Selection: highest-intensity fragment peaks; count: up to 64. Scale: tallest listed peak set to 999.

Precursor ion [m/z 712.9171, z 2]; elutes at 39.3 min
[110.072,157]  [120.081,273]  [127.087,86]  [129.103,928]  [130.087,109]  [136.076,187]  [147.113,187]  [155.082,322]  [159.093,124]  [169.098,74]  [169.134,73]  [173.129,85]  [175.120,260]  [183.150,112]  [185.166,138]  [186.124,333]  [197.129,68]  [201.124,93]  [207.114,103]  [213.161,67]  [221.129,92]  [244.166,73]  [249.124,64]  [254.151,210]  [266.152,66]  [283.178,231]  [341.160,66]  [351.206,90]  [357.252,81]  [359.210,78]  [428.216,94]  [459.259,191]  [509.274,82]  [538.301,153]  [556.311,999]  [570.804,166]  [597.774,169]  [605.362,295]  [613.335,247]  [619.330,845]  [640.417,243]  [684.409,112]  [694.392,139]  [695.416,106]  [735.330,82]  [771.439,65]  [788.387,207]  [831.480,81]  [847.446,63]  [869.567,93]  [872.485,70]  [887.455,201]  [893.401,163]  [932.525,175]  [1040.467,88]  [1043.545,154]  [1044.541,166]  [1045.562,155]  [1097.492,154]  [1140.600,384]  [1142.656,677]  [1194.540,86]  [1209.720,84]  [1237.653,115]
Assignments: y1 175.12 | y6 684.41 | y7 831.48 | y8 932.53 | y10 1142.66 | b2 155.08 | b3 283.18 | b3-NH3 266.15 | a2 127.09 | imm(F) 120.08
Candidate peptides:
1) PGKPITFAEIVPR (prob. 0.99)
Theoretical neutral mass: 1423.8187 Da
Precursor mass error: +0.6 ppm
Share of listed intensity explained: 19%
Bond coverage: 6 of 12
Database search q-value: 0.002
Precursor neutral mass: 1423.820 Da

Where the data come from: Proteins were proteolysed with trypsin. The technique used to fragment the peptides was HCD.